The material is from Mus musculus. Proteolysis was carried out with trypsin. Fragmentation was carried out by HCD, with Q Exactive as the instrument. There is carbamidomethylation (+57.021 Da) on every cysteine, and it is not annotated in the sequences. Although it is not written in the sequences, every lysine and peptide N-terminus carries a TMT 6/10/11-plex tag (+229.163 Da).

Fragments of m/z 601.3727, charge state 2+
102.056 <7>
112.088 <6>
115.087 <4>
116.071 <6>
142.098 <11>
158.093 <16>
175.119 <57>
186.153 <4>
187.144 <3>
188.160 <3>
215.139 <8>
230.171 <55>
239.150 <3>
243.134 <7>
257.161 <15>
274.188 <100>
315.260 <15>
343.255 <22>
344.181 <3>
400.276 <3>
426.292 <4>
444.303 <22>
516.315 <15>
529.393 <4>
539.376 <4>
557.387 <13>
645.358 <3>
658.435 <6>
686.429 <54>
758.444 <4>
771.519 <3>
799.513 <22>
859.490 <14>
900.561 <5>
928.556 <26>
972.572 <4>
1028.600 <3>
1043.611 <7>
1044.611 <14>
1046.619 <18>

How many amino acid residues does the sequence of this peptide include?
8 residues.

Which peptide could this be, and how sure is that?
LTIELEVR (confidence 99%)

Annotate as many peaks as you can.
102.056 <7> imm. E
112.088 <6> imm. R-NH3
115.087 <4> unknown
116.071 <6> unknown
142.098 <11> unknown
158.093 <16> y1-NH3
175.119 <57> y1
186.153 <4> unknown
187.144 <3> internal-TI-CO
188.160 <3> unknown
215.139 <8> internal-TI
230.171 <55> whole tag
239.150 <3> unknown
243.134 <7> internal-IE
257.161 <15> y2-NH3
274.188 <100> y2
315.260 <15> a1
343.255 <22> b1
344.181 <3> internal-TIE
400.276 <3> unknown
426.292 <4> b2-H2O
444.303 <22> b2
516.315 <15> y4
529.393 <4> a3
539.376 <4> b3-H2O
557.387 <13> b3
645.358 <3> y5
658.435 <6> a4
686.429 <54> b4
758.444 <4> y6
771.519 <3> a5
799.513 <22> b5
859.490 <14> y7
900.561 <5> a6
928.556 <26> b6
972.572 <4> unknown
1028.600 <3> unknown
1043.611 <7> unknown
1044.611 <14> unknown
1046.619 <18> unknown

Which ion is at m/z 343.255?
The signal at m/z 343.255 is annotated b1: the first residue (L), charge 1+.

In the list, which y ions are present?
y1, y2, y4, y5, y6 and y7.

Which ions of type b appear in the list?
b1, b2, b3, b4, b5 and b6.